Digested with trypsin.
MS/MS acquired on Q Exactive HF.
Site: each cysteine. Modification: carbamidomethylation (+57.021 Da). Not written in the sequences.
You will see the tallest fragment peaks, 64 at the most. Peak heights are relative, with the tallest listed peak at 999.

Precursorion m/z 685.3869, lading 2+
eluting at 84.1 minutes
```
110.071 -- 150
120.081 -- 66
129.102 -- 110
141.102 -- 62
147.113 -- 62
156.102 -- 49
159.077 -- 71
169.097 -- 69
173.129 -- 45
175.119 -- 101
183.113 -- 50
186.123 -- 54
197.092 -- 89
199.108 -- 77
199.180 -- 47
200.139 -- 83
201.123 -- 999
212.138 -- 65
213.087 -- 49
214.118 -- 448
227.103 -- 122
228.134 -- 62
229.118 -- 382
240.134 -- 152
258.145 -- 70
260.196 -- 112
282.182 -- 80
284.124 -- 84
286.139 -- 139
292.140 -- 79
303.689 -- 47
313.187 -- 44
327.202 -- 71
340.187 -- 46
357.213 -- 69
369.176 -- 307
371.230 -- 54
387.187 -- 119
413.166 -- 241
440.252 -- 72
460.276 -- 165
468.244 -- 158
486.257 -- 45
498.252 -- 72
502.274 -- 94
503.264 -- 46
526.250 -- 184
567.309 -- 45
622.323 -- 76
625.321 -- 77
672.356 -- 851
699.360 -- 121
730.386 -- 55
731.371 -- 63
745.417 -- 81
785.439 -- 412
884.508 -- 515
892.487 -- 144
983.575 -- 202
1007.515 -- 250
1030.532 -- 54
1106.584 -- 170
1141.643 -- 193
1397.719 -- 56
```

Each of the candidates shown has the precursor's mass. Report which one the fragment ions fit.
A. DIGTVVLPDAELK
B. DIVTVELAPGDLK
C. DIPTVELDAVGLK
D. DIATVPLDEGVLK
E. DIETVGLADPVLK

A: DIGTVVLPDAELK. Matched b and y fragment ions: 12 for A, 5 for B, 4 for C, 4 for D and 4 for E.

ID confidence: strong
Interpreted peaks: 129.102: y1-H2O; 147.113: y1; 159.077: int GT; 201.123: a2; 213.087: int PD; 229.118: b2; 258.145: a3; 260.196: y2; 284.124: int PDA; 286.139: b3; 357.213: int GTVV; 369.176: b4-H2O; 371.230: y3-H2O; 387.187: b4; 413.166: int PDAE; 460.276: y4; 468.244: b5-H2O; 486.257: b5; 526.250: int PDAEL; 567.309: b6-H2O; 672.356: y6; 785.439: y7; 884.508: y8; 983.575: y9; 1141.643: y11
Apparently also in the isolation window: VNIIDTPGHVDFTIEVQR/3 at m/z 685.03, with 175.119: y1; 214.118: b2; 327.202: b3; 745.417: y6; 892.487: y7; 1007.515: y8; 1106.584: y9; 1397.719: y12